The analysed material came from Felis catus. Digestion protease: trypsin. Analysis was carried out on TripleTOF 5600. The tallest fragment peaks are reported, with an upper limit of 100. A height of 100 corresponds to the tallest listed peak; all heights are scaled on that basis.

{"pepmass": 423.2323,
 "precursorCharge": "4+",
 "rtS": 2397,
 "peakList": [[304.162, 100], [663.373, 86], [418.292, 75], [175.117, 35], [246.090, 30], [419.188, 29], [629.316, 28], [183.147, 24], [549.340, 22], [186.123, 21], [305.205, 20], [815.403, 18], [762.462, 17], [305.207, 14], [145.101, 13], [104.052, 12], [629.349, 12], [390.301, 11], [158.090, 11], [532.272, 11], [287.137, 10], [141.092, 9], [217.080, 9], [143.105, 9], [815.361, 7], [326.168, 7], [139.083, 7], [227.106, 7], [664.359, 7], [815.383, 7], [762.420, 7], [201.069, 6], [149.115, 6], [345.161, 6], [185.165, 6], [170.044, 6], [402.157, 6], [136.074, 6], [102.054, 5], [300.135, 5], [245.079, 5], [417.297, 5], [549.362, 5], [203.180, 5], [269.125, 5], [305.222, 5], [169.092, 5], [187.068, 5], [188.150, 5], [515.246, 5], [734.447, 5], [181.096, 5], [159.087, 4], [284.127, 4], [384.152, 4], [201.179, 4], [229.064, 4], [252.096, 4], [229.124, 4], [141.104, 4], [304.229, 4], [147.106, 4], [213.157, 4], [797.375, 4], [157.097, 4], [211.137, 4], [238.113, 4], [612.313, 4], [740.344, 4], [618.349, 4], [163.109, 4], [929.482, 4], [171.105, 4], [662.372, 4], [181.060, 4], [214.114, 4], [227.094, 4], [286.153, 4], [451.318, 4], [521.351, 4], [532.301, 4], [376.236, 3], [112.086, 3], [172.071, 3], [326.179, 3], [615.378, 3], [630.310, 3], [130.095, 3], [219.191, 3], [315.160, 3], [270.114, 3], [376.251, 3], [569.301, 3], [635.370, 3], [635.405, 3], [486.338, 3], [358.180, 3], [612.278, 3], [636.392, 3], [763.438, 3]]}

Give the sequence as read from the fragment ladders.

With m/z 423.2323 and charge 4+, the precursor has a neutral mass of 1688.900 Da.

y series, read from the C-terminus, beginning at water plus a proton (19.018):
y1 175.117: +156.099 = R
y2 304.162: +129.045 = E
y3 419.188: +115.026 = D
y4 532.272: +113.084 = L/I
y5 629.316: +97.044 = P
y? 815.383: +186.067 = a gap that could be W, or A + D, or E + G
Subtracting the last y ion from MH+: 874.52 = an unassigned stretch

b series from the N-terminal end, starting value H+ (1.007):
b1 418.292: +417.285 = L/I with the terminal +304.21
b2 549.340: +131.048 = M
b3 663.373: +114.033 = N

The complement of y 815.383 lies 212.16 from b 663.373: a gap that could be L/I + V

The steps fix [iTRAQ8plex]-LMN[gap 212.16][gap 186.067]PLDER, where a mass stands for residues that they leave open. I and L are not distinguished.

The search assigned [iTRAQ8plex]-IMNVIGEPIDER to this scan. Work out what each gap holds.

212.16 = VI (calculated 212.152)
186.067 = GE (calculated 186.064)
Whole peptide: calculated 1688.907 Da, measured 1688.900.

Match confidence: high
Ions assigned: {"y2+": 304.162, "b3+": 663.373, "b1+": 418.292, "y1+": 175.117, "int. MN": 246.090, "y3+": 419.188, "y5+": 629.316, "b2+": 549.340, "b4+": 762.462, "imm(M)": 104.052, "a1+": 390.301, "y1-NH3+": 158.090, "y4+": 532.272, "y2-NH3+": 287.137, "int. PID": 326.168, "y7+": 815.383, "int. VI-CO": 185.165, "y3-NH3+": 402.157, "imm(E)": 102.054, "y4-NH3+": 515.246, "a4+": 734.447, "int. VI": 213.157, "y7-H2O+": 797.375, "y6-H2O+": 740.344, "y2-H2O+": 286.153, "a2+": 521.351, "imm(R-NH3)": 112.086}